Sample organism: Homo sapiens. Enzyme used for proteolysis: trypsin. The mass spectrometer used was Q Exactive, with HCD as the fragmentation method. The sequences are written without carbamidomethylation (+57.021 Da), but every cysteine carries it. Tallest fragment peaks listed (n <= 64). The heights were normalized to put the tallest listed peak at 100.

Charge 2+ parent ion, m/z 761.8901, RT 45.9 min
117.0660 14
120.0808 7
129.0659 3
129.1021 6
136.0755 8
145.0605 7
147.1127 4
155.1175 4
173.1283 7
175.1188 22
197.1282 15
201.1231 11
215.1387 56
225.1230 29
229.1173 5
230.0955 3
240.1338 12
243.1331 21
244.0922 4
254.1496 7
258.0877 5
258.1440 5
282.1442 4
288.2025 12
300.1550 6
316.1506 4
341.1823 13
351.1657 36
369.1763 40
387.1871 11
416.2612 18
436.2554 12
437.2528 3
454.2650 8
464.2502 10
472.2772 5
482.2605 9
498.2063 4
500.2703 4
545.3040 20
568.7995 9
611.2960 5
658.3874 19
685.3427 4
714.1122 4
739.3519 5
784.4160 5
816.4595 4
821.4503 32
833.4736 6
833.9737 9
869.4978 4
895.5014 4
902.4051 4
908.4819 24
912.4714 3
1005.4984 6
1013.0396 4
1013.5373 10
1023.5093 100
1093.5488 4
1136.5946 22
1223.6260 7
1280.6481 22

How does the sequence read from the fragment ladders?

The 2+ precursor ion, m/z 761.8901, has neutral mass 1521.766 Da.

y ladder, starting at 19.018 for water plus a proton, read from the C-terminus:
y1 175.1188: +156.1010 = R
y2 288.2025: +113.0837 = L/I
y3 416.2612: +128.0587 = Q
y4 545.3040: +129.0428 = E
y5 658.3874: +113.0834 = L/I
y6 821.4503: +163.0629 = Y
y7 908.4819: +87.0316 = S
y8 1023.5093: +115.0274 = possibly D
y9 1136.5946: +113.0853 = L/I
y10 1223.6260: +87.0314 = S
y11 1280.6481: +57.0221 = G
Step from the last y ion to MH+: 242.12 = possibly E + L/I, or K + N (order not shown)

Here is the b series, read from the N-terminus and starting from a proton (1.007):
b2 243.1331: +242.1258 = possibly E + L/I, or K + N (order not shown)
b3 300.1550: +57.0219 = G
b4 387.1871: +87.0321 = S
b5 500.2703: +113.0832 = L/I

Partial sequence: (242.1258 Da)GSL(115.0274 Da)SYLEQLR. Each L may be isoleucine.

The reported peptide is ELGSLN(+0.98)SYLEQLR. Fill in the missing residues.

The gap of 242.1258 is EL, calculated 242.127.
The gap of 115.0274 is N(+0.98), calculated 115.027.
Peptide mass: 1521.767 Da (calculated).

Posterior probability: 99%
Labelled peaks: y1 (175.1188); y2 (288.2025); y3 (416.2612); y4 (545.3040); y5 (658.3874); y6 (821.4503); y7 (908.4819); y8 (1023.5093); y9 (1136.5946); y9^2 (568.7995); y10 (1223.6260); y11 (1280.6481); b2 (243.1331); b3 (300.1550); b4 (387.1871); b5 (500.2703); y8-H2O (1005.4984); b2-H2O (225.1230); b3-H2O (282.1442); b4-H2O (369.1763); b5-H2O (482.2605); a2 (215.1387); a5 (472.2772); int GS-CO (117.0660); int GS (145.0605); int SL-CO (173.1283); int SL (201.1231); int LN(+0.98) (229.1173); int LGS-H2O (240.1338); int LGS (258.1440); int SLN(+0.98) (316.1506); Imm-Y (136.0755)